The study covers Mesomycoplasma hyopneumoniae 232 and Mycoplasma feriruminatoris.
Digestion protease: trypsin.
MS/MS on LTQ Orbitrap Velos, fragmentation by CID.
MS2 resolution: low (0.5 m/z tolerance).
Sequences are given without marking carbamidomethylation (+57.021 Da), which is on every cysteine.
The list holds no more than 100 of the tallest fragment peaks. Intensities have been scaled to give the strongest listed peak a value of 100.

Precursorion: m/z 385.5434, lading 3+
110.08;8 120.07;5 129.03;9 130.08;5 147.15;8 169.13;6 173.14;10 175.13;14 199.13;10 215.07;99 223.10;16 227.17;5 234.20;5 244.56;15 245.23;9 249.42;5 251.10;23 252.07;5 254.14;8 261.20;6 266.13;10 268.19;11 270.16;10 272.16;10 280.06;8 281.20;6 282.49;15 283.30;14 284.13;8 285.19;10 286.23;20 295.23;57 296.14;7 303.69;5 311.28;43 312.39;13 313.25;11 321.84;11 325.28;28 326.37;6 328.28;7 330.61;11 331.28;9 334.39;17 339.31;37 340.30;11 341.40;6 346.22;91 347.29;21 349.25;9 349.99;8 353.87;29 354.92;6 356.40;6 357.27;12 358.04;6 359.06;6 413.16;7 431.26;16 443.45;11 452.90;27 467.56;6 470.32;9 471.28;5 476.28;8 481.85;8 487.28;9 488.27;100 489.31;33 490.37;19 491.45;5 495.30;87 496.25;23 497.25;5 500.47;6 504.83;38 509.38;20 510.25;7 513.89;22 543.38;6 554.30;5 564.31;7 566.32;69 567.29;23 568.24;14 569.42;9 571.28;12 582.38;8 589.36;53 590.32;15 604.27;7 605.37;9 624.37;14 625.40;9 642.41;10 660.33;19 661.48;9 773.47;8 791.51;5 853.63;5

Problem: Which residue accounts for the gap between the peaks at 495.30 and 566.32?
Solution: Gap of 71.02 observed, consistent with residue mass 71.04 for alanine (A).

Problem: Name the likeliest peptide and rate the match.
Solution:
1. HIIMATGFHK - high, 99%

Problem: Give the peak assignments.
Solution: immonium F 120.07 | y1 147.15 | b2 251.10 | y2-H2O 266.13 | y5++ 295.23 | y6++ 330.61 | b6++ 334.39 | b3-H2O 346.22 | b7-H2O++ 353.87 | y3 431.26 | y8++ 452.90 | y4 488.27 | y4 isotope 489.31 | b4 495.30 | b4 isotope 496.25 | b9++ 504.83 | y9++ 509.38 | b5 566.32 | b5 isotope 567.29 | y5 589.36 | y5 isotope 590.32 | y6 660.33 | y6 isotope 661.48 | y7 791.51

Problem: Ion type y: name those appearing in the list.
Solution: y1, y3, y4, y5, y6, y7, y8 and y9.

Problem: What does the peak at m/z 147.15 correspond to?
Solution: m/z 147.15: y1, the last residue (K), charge 1+.

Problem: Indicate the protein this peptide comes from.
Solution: Phosphotriesterase-related protein (mhp389, Q600R5, Mesomycoplasma hyopneumoniae), residues 90 to 99.

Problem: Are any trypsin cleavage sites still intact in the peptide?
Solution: No, none.